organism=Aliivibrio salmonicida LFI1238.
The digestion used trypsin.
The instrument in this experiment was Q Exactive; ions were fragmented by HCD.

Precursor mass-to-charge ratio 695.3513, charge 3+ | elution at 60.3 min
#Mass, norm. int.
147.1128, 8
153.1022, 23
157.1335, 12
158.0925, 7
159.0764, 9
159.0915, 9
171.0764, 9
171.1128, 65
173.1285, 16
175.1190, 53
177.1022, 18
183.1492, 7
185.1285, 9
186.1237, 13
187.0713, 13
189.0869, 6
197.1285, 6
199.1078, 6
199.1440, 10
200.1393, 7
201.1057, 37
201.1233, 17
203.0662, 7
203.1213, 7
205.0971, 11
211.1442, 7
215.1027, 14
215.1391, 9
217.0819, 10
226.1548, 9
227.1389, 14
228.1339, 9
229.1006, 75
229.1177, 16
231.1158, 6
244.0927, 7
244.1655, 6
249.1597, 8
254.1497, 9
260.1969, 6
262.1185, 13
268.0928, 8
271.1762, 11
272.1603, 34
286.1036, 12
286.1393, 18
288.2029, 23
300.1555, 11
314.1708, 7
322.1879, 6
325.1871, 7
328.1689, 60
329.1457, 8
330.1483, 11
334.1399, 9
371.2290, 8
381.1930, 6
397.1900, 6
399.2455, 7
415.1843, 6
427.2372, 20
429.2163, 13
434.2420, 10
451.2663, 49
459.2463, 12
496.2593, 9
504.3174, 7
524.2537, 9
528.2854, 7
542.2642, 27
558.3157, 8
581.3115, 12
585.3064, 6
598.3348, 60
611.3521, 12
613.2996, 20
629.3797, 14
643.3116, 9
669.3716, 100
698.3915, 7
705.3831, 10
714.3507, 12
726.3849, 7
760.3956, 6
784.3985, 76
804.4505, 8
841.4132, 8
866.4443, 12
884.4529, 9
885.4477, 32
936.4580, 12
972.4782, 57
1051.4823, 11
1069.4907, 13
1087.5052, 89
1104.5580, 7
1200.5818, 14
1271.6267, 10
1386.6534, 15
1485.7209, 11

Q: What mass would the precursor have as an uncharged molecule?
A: 2083.032 Da; that is (m/z − 1.00728) times 3.

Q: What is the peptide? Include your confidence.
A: GITPMVVDAIDSTDAFYLR (0.99)

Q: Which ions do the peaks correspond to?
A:
m/z 669.3716: y5+
m/z 1087.5052: y9+
m/z 784.3985: y6+
m/z 229.1006: internal PM
m/z 171.1128: b2+
m/z 328.1689: internal PMV
m/z 598.3348: y4+
m/z 972.4782: y8+
m/z 175.1190: y1+
m/z 451.2663: y3+
m/z 201.1057: internal PM-CO
m/z 272.1603: b3+
m/z 885.4477: y7+
m/z 542.2642: internal PMVVD
m/z 153.1022: b2-H2O+
m/z 288.2029: y2+
m/z 613.2996: internal PMVVDA
m/z 427.2372: internal PMVV
m/z 286.1393: internal VDA
m/z 201.1233: internal ID-CO
m/z 229.1177: internal ID
m/z 1386.6534: y12+
m/z 215.1027: internal VD
m/z 1200.5818: y10+
m/z 1069.4907: y9-H2O+
m/z 429.2163: internal TPMV
m/z 187.0713: internal DA
m/z 157.1335: internal AI-CO
m/z 866.4443: b9-H2O+
m/z 581.3115: b6-H2O+
m/z 271.1762: y2-NH3+
m/z 300.1555: internal DAI
m/z 330.1483: internal TPM
m/z 1485.7209: y13+
m/z 199.1440: internal VV
m/z 434.2420: y3-NH3+
m/z 217.0819: internal TD
m/z 1271.6267: y11+
m/z 185.1285: internal AI
m/z 171.0764: internal ST-H2O
m/z 215.1391: internal IT
m/z 159.0764: internal DA-CO
m/z 884.4529: b9+
m/z 254.1497: b3-H2O+
m/z 334.1399: internal DAF
m/z 203.1213: internal MV-CO
m/z 314.1708: internal VVD
m/z 203.0662: internal DS
m/z 158.0925: y1-NH3+
m/z 698.3915: b7+
m/z 244.1655: a3+
m/z 231.1158: internal MV
m/z 199.1078: internal TP
m/z 415.1843: internal DAID
m/z 197.1285: internal IT-H2O
m/z 189.0869: internal ST

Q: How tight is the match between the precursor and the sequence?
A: We calculate m/z 695.3505, so the error is +1.2 ppm.

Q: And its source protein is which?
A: Pyruvate kinase (pykF, B6EM22), residues 414 to 432.

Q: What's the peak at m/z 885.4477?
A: The peak at m/z 885.4477 comes from y7+, that is, the last 7 residues (TDAFYLR), charge 1+.

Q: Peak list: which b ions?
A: b2, b3, b7 and b9.